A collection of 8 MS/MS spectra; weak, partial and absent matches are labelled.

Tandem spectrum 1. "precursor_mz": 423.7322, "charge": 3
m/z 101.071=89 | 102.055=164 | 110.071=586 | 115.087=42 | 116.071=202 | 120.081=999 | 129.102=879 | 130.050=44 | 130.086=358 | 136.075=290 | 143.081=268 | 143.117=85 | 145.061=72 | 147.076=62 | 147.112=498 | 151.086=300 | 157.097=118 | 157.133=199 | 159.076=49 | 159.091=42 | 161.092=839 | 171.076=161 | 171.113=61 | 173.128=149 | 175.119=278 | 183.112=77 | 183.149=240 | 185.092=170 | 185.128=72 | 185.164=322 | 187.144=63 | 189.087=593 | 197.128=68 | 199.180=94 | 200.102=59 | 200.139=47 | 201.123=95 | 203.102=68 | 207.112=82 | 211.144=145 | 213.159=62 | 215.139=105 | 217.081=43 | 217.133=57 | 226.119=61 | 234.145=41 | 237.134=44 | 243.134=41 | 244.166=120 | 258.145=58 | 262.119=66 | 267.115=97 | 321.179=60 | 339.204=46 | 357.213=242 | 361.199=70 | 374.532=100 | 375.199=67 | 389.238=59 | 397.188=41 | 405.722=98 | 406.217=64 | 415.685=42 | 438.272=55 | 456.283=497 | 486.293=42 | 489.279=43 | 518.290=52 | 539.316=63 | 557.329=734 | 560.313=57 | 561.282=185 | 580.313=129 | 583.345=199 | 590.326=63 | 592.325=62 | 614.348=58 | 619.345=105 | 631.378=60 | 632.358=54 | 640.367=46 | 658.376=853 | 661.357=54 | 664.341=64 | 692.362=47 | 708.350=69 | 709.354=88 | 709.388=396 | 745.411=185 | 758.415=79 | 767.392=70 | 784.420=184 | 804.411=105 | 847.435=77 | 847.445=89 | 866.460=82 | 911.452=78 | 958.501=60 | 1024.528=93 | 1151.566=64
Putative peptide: unassigned
Precursor neutral mass: 1268.175 Da

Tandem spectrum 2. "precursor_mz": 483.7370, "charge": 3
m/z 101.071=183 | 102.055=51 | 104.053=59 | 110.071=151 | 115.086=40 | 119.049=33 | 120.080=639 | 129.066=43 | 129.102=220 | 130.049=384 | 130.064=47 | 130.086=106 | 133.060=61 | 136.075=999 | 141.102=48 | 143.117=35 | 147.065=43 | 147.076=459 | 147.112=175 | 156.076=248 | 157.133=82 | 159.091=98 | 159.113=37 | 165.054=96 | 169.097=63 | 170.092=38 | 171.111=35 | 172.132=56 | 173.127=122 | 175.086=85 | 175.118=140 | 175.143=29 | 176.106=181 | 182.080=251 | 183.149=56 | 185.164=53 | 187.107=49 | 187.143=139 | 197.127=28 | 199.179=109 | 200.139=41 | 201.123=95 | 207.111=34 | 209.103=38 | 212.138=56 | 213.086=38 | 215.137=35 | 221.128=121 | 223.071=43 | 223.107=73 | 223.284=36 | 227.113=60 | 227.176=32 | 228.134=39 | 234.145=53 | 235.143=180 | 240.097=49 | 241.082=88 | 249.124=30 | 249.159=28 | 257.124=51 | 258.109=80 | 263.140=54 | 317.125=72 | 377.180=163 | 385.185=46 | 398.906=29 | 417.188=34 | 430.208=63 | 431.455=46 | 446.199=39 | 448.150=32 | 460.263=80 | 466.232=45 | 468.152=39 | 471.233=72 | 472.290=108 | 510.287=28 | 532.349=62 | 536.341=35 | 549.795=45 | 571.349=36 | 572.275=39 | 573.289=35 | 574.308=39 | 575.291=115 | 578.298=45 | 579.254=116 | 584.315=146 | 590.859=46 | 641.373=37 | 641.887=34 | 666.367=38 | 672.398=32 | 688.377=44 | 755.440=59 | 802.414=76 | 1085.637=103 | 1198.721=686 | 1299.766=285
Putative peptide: unassigned
Precursor neutral mass: 1448.189 Da

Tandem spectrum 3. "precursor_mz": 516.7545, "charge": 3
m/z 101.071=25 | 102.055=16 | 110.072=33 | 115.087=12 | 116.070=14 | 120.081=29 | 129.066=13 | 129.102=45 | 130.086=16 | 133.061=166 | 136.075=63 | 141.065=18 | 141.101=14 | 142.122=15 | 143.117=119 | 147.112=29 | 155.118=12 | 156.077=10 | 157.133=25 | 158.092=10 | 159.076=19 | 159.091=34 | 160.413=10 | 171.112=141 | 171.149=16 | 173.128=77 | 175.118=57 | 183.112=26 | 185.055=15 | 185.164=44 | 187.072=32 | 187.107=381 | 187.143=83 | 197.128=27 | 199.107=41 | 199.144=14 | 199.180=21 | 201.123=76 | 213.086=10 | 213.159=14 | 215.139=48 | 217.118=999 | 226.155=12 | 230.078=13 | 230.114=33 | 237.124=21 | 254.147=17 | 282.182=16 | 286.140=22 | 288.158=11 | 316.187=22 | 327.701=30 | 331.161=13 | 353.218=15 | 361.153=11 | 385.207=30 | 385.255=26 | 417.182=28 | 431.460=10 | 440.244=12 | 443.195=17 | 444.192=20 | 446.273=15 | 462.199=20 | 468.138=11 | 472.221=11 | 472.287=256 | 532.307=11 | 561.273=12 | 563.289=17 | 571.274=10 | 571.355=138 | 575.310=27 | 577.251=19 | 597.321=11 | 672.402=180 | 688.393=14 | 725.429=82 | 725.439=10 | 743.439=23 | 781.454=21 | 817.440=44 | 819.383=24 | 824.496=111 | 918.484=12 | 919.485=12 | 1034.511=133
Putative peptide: unknown
Precursor neutral mass: 1547.242 Da

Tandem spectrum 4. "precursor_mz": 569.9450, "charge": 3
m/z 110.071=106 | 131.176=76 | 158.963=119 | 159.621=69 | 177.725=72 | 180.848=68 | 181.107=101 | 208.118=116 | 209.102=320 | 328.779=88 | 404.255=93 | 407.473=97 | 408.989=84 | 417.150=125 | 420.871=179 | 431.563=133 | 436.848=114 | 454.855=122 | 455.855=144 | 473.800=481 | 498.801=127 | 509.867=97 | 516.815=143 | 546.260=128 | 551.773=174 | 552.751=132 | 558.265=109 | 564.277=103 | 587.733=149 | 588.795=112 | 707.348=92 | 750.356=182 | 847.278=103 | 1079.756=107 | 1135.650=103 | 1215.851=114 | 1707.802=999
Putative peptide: not identified
Precursor neutral mass: 1706.813 Da

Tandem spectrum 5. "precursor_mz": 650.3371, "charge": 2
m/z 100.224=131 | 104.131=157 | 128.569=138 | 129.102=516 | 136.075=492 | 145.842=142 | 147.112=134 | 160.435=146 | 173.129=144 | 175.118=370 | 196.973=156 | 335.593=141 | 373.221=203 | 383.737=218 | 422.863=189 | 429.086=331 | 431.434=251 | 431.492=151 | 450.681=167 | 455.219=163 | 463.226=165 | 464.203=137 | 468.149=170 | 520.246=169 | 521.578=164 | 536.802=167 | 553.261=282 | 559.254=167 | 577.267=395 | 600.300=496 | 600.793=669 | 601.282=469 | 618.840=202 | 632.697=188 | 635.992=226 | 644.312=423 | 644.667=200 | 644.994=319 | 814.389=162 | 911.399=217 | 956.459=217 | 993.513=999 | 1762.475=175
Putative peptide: unassigned
Precursor neutral mass: 1298.660 Da

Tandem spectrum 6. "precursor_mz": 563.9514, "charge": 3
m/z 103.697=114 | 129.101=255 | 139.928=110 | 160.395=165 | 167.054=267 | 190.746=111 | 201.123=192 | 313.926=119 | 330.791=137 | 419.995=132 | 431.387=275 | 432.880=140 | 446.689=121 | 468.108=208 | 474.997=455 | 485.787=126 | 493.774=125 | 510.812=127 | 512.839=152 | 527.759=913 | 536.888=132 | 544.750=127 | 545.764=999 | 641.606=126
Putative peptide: unassigned
Precursor neutral mass: 1688.832 Da

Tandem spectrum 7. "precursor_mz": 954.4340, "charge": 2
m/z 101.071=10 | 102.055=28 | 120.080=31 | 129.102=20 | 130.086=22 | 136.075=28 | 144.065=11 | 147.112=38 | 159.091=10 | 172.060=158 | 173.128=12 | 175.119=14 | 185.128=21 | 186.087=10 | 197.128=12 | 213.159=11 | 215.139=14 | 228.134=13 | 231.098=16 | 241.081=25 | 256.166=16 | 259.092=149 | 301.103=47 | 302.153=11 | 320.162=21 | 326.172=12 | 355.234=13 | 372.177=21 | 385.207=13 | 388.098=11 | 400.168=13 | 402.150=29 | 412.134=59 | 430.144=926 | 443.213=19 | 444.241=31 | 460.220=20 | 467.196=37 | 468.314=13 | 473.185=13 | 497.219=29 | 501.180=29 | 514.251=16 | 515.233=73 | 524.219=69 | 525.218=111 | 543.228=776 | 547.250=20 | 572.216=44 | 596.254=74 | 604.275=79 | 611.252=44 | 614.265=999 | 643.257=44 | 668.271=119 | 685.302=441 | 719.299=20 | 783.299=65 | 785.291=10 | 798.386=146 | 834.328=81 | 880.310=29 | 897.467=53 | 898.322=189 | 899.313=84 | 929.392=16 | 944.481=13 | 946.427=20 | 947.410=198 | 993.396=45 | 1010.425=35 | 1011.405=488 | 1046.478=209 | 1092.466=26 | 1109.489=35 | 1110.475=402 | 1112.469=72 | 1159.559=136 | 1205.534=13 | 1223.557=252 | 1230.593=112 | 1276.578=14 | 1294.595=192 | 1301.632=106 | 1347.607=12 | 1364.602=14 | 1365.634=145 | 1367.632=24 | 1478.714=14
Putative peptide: no peptide assigned
Precursor neutral mass: 1906.853 Da

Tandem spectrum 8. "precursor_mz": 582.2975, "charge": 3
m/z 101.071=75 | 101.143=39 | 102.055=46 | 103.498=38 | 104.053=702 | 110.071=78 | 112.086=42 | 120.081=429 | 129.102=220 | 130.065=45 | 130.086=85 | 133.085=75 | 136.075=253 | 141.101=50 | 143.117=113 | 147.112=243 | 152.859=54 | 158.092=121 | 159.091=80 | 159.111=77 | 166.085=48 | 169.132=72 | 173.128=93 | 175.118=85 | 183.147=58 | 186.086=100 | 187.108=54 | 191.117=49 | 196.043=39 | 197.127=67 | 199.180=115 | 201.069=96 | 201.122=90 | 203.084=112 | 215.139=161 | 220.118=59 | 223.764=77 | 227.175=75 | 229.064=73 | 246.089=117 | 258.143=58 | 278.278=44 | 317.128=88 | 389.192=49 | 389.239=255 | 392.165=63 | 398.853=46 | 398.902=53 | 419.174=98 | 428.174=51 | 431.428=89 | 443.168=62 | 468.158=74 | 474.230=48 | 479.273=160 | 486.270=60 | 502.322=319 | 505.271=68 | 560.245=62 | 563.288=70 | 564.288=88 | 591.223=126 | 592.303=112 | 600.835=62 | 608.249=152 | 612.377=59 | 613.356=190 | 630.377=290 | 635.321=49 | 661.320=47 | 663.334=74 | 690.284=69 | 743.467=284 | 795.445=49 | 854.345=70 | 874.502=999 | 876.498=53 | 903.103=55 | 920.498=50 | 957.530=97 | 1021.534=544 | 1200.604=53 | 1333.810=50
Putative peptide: none found
Precursor neutral mass: 1743.871 Da

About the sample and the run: Sample: Homo sapiens. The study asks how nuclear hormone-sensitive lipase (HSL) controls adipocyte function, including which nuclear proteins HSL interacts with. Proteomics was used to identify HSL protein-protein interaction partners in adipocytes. The digesting enzyme was trypsin. Instrument of acquisition: Q Exactive. Processing: isotope clusters collapsed and converted to charge 1; other peaks left as measured.